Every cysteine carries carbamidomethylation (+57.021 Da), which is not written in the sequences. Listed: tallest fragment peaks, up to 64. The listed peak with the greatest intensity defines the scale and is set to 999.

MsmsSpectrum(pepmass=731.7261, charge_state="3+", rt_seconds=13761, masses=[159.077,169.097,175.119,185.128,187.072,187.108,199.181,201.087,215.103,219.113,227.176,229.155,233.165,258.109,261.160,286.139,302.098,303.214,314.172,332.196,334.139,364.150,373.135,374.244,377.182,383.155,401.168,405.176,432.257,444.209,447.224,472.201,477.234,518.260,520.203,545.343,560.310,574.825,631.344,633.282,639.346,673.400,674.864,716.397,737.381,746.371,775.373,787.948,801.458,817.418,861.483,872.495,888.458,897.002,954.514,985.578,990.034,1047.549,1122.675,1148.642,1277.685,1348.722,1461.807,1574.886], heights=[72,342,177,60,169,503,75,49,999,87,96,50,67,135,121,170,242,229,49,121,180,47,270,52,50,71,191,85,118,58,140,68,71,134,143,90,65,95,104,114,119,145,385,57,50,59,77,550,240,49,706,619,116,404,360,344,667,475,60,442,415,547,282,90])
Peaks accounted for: 175.119 y1, 303.214 y2, 432.257 y3, 545.343 y4, 673.400 y5, 801.458 y6, 872.495 y7, 985.578 y8, 1148.642 y9, 574.825 y9 2+, 1277.685 y10, 639.346 y10 2+, 1348.722 y11, 674.864 y11 2+, 1461.807 y12, 1574.886 y13, 787.948 y13 2+, 861.483 y14 2+, 897.002 y15 2+, 954.514 y16 2+, 990.034 y17 2+, 1047.549 y18 2+, 215.103 b2, 286.139 b3, 401.168 b4, 472.201 b5, 383.155 b4-H2O, 187.108 a2, 444.209 a5, 159.077 int(DA-CO), 185.128 int(LA), 187.072 int(DA), 199.181 int(LL-CO), 201.087 int(AE), 219.113 int(AF), 227.176 int(LL), 233.165 int(FL-CO), 258.109 int(ADA), 261.160 int(FL), 302.098 int(DAD), 314.172 int(LAE), 332.196 int(AFL), 334.139 int(DAF), 364.150 int(AEY), 373.135 int(DADA), 374.244 int(FLL), 405.176 int(ADAF), 447.224 int(DAFL), 477.234 int(LAEY)
Best match: VDADAFLLAEYIAQQLEKR, 99%
Modifications: none | Theoretical neutral mass: 2192.1477 Da | Mass error: +4.0 ppm | Cleavages seen: 18 of 18 | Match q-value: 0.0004 | Measured neutral mass: 2192.156 Da

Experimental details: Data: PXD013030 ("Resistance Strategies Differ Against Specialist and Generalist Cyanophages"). Conditions of this sample: organism: Synechococcus; treatment: cyanophage infection. Protease: trypsin. Fragmentation: HCD; instrument: Q Exactive.